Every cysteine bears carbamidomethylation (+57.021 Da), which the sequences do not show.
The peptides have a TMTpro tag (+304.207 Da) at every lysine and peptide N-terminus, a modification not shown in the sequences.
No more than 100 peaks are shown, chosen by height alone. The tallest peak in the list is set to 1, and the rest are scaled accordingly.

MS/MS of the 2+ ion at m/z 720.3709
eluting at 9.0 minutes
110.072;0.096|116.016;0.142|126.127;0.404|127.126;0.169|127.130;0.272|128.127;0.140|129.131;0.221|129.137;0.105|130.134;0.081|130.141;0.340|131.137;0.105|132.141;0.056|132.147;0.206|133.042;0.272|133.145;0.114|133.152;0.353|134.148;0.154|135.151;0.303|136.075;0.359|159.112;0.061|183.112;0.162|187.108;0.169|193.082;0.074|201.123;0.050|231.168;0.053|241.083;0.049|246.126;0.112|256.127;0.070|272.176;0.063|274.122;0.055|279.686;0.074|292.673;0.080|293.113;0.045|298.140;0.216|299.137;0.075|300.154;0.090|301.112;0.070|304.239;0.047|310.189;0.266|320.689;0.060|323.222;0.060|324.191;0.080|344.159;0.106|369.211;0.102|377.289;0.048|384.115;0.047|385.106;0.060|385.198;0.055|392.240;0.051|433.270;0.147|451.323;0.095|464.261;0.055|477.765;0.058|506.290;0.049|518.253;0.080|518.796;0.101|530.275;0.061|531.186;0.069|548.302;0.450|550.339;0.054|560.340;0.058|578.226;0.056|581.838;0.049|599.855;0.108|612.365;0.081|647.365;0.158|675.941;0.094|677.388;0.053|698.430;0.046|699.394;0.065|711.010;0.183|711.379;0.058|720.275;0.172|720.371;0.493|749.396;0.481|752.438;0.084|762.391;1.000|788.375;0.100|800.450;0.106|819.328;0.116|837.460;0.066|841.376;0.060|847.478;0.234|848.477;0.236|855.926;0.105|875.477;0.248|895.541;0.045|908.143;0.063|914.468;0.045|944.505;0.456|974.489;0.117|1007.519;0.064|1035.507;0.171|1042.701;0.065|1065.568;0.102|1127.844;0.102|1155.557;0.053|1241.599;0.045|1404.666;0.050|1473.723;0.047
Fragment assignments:
tag reporter 126.127
tag reporter 127.126
tag reporter 127.130
tag reporter 128.127
tag reporter 129.131
tag reporter 129.137
tag reporter 130.134
tag reporter 130.141
tag reporter 131.137
tag reporter 132.141
tag reporter 132.147
immonium C(cam) 133.042
tag reporter 133.145
tag reporter 133.152
tag reporter 134.148
tag reporter 135.151
y(2) 193.082
b(1) 433.270
b(2) 548.302
b(3) 647.365
precursor++ 720.371
b(4) 762.391
a(5) 847.478
a(5) isotope 848.477
b(5) 875.477
a(6) 1007.519
b(6) 1035.507
Best hit: QDVDLCLVSS
ID confidence: 99%
Lower-ranked matches: n/a
Chemical formula: C54[13C]7H103N13[15N]2O22S; Calculated monoisotopic mass: 1438.7298 Da; Share of listed intensity explained: 48%; Backbone bonds with an ion: 7 of 9; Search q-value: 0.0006; Source protein: Microtubule-associated protein 1B (MAP1B, P46821); Protein positions: 2078-2087; Residues the ladder does not order: L7-V8

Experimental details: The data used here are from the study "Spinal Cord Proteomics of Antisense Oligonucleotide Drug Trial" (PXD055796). Sample from Homo sapiens. Post-mortem spinal cord tissue from C9orf72 ALS patients treated with the antisense oligonucleotide BIIB078, untreated C9orf72 ALS cases and controls was profiled by global proteomics to assess target engagement and proteome changes. Samples were TMT-multiplexed in two batches, each fractionated offline by high-pH reversed-phase chromatography. Sample details: run type: fraction series; material: spinal cord tissue; extract: high-pH reversed-phase peptide fraction; fraction: 55. The proteins were cleaved with trypsin. For these measurements the instrument was Orbitrap Astral and fragmentation was done by HCD.